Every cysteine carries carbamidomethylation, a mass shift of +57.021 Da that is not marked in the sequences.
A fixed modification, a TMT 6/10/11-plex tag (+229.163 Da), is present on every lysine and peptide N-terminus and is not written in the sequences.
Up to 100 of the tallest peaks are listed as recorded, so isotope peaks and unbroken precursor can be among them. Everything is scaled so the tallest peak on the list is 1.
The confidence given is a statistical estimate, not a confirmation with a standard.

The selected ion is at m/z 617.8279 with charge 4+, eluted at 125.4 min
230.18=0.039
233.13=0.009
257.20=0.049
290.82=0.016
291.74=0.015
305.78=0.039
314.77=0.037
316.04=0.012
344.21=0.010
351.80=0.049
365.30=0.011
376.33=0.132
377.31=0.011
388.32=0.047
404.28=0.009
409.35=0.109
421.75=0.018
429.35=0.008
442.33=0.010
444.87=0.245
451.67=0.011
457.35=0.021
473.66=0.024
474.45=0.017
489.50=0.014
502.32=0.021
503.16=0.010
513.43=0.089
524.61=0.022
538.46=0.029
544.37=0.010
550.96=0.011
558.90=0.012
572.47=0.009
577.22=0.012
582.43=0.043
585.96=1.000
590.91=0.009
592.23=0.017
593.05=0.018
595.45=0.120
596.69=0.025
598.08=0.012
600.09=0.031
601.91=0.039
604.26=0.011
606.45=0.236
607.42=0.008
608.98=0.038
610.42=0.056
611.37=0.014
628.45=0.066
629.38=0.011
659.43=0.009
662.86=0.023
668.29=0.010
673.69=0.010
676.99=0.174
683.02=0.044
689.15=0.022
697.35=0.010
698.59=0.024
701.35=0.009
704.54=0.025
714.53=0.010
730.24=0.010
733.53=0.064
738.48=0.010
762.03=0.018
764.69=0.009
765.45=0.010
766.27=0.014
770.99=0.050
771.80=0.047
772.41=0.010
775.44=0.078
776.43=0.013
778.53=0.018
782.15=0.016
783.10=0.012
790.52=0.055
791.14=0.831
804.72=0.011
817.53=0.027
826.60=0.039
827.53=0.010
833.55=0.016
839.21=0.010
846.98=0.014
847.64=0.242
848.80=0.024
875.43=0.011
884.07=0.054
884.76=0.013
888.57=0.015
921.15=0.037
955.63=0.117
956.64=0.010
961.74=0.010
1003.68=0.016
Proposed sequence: KDDEENYLDLFS[+27.9949]HK
Probability correct: 90%
Modified residues: formylation on S12
Chemical formula: C102[13C]12H173N22[15N]3O35
Bonds covered: 11 of 13
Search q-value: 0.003
Taxon: Homo sapiens
Observed mass: 2467.282 Da
Annotation: y3^2+ at 314.77, b2^2+ at 351.80, y1 at 376.33, y1 13C at 377.31, y4^2+ at 388.32, b3^2+ at 409.35, y5^2+ at 444.87, y2 at 513.43, b5^2+ at 538.46, b6^2+ at 595.45, y3-H2O at 610.42, y3-H2O 13C at 611.37, y3 at 628.45, y3 13C at 629.38, b7^2+ at 676.99, b8^2+ at 733.53, y4 at 775.44, y4 13C at 776.43, b9^2+ at 791.14, b3 at 817.53, y11^2+ at 826.60, b10^2+ at 847.64, y12^2+ at 884.07, b11^2+ at 921.15

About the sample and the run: The sample was sourced from Homo sapiens. Proteins were proteolysed with trypsin. Instrument: Orbitrap Fusion Lumos (fragmentation by CID). The fragment scans are low resolution (about ±0.5 m/z).